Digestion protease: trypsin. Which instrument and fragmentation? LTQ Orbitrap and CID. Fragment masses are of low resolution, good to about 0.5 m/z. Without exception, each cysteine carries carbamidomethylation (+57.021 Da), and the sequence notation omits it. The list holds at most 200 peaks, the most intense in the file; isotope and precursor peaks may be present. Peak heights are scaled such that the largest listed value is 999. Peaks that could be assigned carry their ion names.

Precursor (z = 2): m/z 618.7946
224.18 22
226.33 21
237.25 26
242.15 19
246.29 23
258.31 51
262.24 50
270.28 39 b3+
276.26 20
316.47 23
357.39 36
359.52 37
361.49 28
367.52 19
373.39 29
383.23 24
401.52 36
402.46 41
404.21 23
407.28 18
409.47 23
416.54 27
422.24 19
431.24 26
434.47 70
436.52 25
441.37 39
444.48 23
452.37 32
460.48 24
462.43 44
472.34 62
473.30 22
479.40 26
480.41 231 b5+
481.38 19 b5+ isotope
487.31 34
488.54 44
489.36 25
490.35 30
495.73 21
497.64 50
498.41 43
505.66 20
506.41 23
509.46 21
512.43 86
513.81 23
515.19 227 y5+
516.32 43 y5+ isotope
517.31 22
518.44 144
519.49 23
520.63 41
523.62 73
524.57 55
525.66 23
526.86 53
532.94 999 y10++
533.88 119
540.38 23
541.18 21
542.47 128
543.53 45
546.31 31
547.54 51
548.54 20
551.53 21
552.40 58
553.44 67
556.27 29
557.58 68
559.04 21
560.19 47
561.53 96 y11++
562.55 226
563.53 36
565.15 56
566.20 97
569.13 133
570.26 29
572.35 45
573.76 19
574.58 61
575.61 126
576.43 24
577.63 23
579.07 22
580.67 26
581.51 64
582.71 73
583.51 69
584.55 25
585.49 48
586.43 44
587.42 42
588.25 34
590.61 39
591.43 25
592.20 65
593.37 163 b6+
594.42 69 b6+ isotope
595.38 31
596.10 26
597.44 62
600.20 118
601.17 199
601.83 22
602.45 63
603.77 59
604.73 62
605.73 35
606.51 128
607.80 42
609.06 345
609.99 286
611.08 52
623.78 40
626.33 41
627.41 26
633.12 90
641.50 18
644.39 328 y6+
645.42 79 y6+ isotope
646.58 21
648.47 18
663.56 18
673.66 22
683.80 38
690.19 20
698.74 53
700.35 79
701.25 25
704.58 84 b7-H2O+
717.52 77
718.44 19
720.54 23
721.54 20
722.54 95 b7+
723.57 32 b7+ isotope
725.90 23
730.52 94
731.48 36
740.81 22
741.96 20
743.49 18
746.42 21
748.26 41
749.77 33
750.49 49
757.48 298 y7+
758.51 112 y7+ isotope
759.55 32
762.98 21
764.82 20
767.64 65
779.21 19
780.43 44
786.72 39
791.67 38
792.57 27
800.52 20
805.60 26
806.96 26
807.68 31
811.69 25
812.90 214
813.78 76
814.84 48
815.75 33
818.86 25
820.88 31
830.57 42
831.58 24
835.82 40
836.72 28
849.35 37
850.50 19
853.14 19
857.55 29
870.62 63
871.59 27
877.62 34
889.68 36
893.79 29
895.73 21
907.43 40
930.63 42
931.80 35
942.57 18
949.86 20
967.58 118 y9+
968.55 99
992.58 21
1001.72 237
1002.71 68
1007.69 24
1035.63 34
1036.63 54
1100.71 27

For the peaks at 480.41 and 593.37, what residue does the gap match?
Measured gap 112.96 versus residue mass 113.08: a match to leucine or isoleucine (L/I).

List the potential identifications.
DGPPLLENAHSS (99%)

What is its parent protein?
Son of sevenless homolog 1 (Sos1, Q62245), residues 1308 to 1319.

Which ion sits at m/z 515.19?
m/z 515.19 represents y5+, namely the last 5 residues (NAHSS), charge 1+.

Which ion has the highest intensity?
m/z 532.94: y10++, the last 10 residues (PPLLENAHSS), charge 2+.

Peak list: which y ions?
y5, y6, y7, y9, y10 and y11.